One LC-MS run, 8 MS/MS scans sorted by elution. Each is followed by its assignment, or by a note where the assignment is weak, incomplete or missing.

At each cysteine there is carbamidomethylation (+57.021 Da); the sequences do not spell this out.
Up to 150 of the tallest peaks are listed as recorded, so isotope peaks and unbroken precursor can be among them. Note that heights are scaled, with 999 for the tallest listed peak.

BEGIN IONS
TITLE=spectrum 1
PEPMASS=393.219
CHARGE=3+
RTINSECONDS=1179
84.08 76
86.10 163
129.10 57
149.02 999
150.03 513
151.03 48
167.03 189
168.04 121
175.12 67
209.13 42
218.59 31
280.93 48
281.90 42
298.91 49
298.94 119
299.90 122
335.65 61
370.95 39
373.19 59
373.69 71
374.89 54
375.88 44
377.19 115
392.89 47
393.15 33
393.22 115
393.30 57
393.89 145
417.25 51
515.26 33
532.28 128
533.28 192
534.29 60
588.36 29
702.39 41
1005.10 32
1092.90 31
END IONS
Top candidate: RGYVGLDNKR (almost certain, 99%)
Formula: C50H84N18O15; Explained intensity: 26%; Neutral mass: 1176.635 Da
Peak identities: 84.08 = immonium K-17, 86.10 = immonium L/I, 175.12 = y1, 209.13 = y3^2, 377.19 = b3, 393.22 = parent^3, 417.25 = y3, 515.26 = y4-17, 532.28 = y4, 533.28 = b5, 534.29 = b5 iso1, 702.39 = y6

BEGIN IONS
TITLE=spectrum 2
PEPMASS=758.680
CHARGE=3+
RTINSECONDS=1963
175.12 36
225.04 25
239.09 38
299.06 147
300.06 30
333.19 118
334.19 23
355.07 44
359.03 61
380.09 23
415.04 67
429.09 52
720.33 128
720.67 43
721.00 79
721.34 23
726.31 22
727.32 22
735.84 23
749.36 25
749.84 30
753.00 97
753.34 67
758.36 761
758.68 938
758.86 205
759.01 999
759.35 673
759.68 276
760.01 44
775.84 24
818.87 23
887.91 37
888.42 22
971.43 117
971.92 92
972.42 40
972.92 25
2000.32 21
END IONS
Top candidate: DNNRPENVNYRNPENDGTR (about even, 60%)
Neutral mass: 2273.018 Da
Peak identities: 175.12 = y1, 333.19 = y3, 334.19 = y3 iso1, 720.33 = y18^3, 720.67 = y18^3 iso1, 721.00 = y18^3 iso2, 721.34 = y18^3 iso3, 726.31 = b6, 753.00 = parent-17^3, 753.34 = parent-17^3 iso1, 758.68 = parent^3, 759.01 = parent^3 iso1, 759.35 = parent^3 iso2, 759.68 = parent^3 iso3, 887.91 = y15^2, 971.43 = b16^2, 971.92 = b16^2 iso1, 972.42 = b16^2 iso2, 972.92 = b16^2 iso3

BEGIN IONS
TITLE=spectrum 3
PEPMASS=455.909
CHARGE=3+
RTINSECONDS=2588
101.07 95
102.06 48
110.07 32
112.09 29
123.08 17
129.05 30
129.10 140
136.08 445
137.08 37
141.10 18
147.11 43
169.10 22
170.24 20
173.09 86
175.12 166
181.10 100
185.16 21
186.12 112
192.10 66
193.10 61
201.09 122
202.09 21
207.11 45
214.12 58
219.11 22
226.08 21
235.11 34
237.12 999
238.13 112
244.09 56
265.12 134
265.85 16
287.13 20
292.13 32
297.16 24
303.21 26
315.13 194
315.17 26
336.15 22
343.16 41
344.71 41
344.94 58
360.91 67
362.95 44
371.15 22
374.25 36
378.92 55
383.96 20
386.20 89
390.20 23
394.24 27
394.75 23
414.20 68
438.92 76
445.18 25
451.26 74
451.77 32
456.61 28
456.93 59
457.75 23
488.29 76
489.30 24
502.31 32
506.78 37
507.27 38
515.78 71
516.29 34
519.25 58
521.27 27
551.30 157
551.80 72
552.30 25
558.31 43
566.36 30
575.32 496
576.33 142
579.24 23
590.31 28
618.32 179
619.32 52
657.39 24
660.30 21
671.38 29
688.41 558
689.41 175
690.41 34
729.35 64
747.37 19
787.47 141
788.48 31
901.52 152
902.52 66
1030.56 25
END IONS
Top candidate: TYAENVISNAKR (almost certain, 99%)
Formula: C58H96N18O20; Explained intensity: 76%; Neutral mass: 1364.705 Da
Peak identities: 102.06 = immonium E, 112.09 = immonium R-17, 136.08 = immonium Y, 137.08 = immonium Y iso1, 173.09 = internal AE-28, 175.12 = y1, 186.12 = internal NV-28, 201.09 = internal AE, 207.11 = internal YA-28, 214.12 = internal NV, 226.08 = internal EN-18, 235.11 = internal YA, 237.12 = a2, 238.13 = a2 iso1, 244.09 = internal EN, 265.12 = b2, 297.16 = internal ISN-18, 303.21 = y2, 315.13 = internal AEN, 315.17 = internal ISN, 336.15 = b3, 343.16 = internal ENV, 344.71 = y6^2, 374.25 = y3, 386.20 = internal ISNA, 394.24 = y7^2, 394.75 = y7^2 iso1, 414.20 = internal AENV, 451.26 = y8^2, 451.77 = y8^2 iso1, 488.29 = y4, 489.30 = y4 iso1, 506.78 = y9-18^2, 507.27 = y9-17^2, 515.78 = y9^2, 516.29 = y9^2 iso1, 551.30 = y10^2, 551.80 = y10^2 iso1, 552.30 = y10^2 iso2, 575.32 = y5, 576.33 = y5 iso1, 579.24 = b5, 660.30 = b6-18, 671.38 = y6-17, 688.41 = y6, 689.41 = y6 iso1, 690.41 = y6 iso2, 787.47 = y7, 788.48 = y7 iso1, 901.52 = y8, 902.52 = y8 iso1, 1030.56 = y9

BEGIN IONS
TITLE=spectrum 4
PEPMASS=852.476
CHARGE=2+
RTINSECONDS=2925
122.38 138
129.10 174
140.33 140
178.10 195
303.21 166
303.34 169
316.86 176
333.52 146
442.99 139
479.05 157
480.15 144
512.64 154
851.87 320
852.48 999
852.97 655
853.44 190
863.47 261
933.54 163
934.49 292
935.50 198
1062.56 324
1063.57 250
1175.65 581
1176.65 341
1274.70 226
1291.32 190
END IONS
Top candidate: TKEAVLQAGFQVEKR (highly likely, 85%)
Formula: C75H126N22O23; Explained intensity: 42%; Neutral mass: 1702.937 Da
Peak identities: 303.21 = y2, 852.48 = parent^2, 863.47 = y7, 1062.56 = y9, 1063.57 = y9 iso1, 1175.65 = y10, 1176.65 = y10 iso1

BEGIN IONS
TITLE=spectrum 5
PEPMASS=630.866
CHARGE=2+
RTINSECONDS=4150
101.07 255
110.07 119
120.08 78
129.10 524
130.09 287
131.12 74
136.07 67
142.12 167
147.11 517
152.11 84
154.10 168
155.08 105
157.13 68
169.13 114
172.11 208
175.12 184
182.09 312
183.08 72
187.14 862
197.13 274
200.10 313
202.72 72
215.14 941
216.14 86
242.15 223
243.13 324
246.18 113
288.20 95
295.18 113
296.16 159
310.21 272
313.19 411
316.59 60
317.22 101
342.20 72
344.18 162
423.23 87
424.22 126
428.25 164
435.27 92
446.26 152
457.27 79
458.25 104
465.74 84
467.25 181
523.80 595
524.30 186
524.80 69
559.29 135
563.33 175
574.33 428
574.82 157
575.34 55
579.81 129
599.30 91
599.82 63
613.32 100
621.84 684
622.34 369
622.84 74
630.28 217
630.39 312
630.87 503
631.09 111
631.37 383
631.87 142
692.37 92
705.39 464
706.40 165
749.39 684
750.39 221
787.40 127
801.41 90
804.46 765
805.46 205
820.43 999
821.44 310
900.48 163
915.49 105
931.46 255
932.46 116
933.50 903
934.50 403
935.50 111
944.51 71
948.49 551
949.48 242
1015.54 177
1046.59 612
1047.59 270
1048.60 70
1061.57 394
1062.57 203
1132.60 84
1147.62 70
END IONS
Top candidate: LTIEVMKEAVK (almost certain, 99%)
Formula: C56H101N13O17S; Explained intensity: 46%; Neutral mass: 1259.717 Da
Peak identities: 129.10 = y1-18, 130.09 = y1-17, 147.11 = y1, 187.14 = a2, 197.13 = b2-18, 215.14 = b2, 216.14 = b2 iso1, 243.13 = internal IE, 246.18 = y2, 310.21 = b3-18, 317.22 = y3, 342.20 = internal IEV, 344.18 = internal TIE, 428.25 = y4-18, 446.26 = y4, 457.27 = b4, 458.25 = y8-18^2, 467.25 = y8^2, 523.80 = y9^2, 524.30 = y9^2 iso1, 524.80 = y9^2 iso2, 574.33 = y10^2, 705.39 = y6, 706.40 = y6 iso1, 804.46 = y7, 915.49 = y8-18, 933.50 = y8, 934.50 = y8 iso1, 935.50 = y8 iso2, 944.51 = b8, 1015.54 = b9, 1046.59 = y9, 1047.59 = y9 iso1, 1048.60 = y9 iso2, 1147.62 = y10
Further peaks fit a co-eluting peptide: QALQAGEQFIR [z=2] - 175.12 = y1, 200.10 = b2, 288.20 = y2, 313.19 = b3, 435.27 = y3, 563.33 = y4, 692.37 = y5, 749.39 = y6, 820.43 = y7, 948.49 = y8, 1061.57 = y9, 1132.60 = y10

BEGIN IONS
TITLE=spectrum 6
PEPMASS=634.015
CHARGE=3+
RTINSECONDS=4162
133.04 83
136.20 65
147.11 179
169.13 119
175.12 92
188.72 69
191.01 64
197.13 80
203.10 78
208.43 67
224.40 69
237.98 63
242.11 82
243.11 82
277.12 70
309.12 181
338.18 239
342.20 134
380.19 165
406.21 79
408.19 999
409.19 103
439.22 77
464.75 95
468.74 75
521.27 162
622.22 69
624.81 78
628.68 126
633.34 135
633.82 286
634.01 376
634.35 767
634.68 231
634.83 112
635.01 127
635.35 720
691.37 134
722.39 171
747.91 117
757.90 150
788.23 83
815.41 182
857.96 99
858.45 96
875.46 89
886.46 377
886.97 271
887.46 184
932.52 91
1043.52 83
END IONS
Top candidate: KGSLATVRPDDLGAICVK (highly likely, 90%)
Formula: C81H142N24O26S; Explained intensity: 40%; Neutral mass: 1899.023 Da
Peak identities: 133.04 = immonium C(cam), 147.11 = y1, 406.21 = y3, 634.01 = parent^3, 634.35 = parent^3 iso1, 634.68 = parent^3 iso2, 635.01 = parent^3 iso3, 691.37 = b14^2, 722.39 = y13^2, 747.91 = b15^2, 757.90 = y14^2, 857.96 = y16^2, 858.45 = y16^2 iso1, 875.46 = y8, 886.46 = y17^2, 886.97 = y17^2 iso1, 887.46 = y17^2 iso2

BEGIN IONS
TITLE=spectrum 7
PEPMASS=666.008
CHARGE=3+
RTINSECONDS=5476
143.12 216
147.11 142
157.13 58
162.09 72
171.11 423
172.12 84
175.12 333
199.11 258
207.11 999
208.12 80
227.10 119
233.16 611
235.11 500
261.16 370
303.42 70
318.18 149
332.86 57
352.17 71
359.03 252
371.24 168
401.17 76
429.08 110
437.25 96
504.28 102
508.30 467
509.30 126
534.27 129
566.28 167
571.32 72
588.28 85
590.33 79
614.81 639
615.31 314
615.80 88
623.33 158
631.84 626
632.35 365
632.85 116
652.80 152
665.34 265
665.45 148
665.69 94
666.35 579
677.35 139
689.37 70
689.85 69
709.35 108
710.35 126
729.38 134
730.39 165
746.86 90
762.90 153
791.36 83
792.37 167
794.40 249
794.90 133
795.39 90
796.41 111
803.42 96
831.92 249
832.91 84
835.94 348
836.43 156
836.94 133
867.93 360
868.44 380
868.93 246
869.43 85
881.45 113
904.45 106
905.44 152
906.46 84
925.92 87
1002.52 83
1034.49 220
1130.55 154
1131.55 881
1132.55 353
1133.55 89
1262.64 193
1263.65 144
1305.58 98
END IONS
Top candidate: SFVGIDDPGTLDKYNINK (highly likely, 90%); else LFFGLIENM[Oxidation]YKDHPVR isolated at M+1 (less likely, 5%)
Formula: C89H138N22O30; Explained intensity: 27%; Neutral mass: 1995.002 Da
Peak identities (best match): 147.11 = y1, 207.11 = a2, 208.12 = a2 iso1, 235.11 = b2, 261.16 = y2, 401.17 = internal GIDD, 504.28 = b5, 623.33 = y11-17^2, 631.84 = y11^2, 632.35 = y11^2 iso1, 632.85 = y11^2 iso2, 689.37 = y12^2, 746.86 = y13^2, 794.40 = y14-18^2, 794.90 = y14-18^2 iso1, 803.42 = y14^2, 831.92 = y15^2, 881.45 = y16^2

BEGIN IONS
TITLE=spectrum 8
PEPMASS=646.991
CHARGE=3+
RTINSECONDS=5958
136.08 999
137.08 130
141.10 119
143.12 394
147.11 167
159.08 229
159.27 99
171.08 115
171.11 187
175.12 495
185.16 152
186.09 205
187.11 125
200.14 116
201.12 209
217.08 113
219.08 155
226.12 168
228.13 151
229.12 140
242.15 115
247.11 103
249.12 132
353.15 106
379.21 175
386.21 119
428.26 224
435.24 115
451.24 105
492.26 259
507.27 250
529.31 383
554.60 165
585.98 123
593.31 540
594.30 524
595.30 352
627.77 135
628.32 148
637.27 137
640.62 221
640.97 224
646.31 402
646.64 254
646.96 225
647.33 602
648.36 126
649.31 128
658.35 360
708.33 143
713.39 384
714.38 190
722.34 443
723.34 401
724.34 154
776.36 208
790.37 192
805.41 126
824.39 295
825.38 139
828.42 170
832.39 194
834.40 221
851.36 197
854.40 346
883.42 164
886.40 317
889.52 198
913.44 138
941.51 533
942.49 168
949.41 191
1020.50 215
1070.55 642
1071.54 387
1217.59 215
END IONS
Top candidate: LNTRLDIDEFETGLM[Oxidation]R (almost certain, 99%)
Formula: C82H135N23O29S; Explained intensity: 29%; Neutral mass: 1937.951 Da
Peak identities: 175.12 = y1, 200.14 = a2, 228.13 = b2, 428.26 = y4-64, 435.24 = y3, 492.26 = y4, 529.31 = y5-64, 593.31 = y5, 658.35 = y6-64, 713.39 = b6, 722.34 = y6, 723.34 = y6 iso1, 724.34 = y6 iso2, 913.44 = y15^2, 941.51 = b8, 1070.55 = b9

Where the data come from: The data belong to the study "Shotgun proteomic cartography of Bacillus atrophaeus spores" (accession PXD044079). The sample material stems from Bacillus atrophaeus ATCC 9372. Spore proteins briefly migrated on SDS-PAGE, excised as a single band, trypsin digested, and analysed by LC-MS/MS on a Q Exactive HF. The sample: strain: ATCC 9372; material: spores; extract: SDS-PAGE single band, trypsin digest. The digest was prepared with trypsin. Instrument for these spectra: Q Exactive HF.